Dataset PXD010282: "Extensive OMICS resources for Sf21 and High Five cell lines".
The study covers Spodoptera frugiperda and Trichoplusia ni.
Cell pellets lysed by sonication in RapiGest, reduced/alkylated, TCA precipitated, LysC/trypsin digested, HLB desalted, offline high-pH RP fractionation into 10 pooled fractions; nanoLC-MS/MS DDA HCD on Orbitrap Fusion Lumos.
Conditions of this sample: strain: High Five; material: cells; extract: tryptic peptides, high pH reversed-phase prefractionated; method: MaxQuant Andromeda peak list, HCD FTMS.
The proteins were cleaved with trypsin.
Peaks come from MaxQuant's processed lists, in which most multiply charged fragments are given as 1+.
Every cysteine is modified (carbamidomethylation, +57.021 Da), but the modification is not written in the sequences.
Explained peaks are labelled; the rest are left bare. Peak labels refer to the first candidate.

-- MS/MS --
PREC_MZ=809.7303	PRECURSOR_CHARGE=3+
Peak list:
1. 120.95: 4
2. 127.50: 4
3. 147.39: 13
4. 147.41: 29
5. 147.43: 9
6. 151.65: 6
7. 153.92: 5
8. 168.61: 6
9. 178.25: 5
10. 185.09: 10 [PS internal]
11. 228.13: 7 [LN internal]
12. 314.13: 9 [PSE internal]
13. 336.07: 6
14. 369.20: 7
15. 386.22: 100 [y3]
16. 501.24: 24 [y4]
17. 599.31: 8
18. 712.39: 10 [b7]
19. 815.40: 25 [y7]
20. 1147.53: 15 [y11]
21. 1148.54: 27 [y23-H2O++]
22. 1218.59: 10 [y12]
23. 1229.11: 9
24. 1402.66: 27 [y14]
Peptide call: ILNTAQAPSEPSAGSSTSNIDPNR
Certainty: 90%
Could also be: none
Chemical formula: C99H163N31O40
Precursor mass error: +0.7 ppm
Bond coverage: 7 of 23
From protein: U3 small nucleolar RNA-associated protein 14 homolog B (LOC113507675, A0A7E5WZR5)
Residues: 565-588
Observed mass: 2426.169 Da
Residues the ladder does not order: I1-A7, P8-E10, P11-S12, G14-T17, S18-I20, P22-R24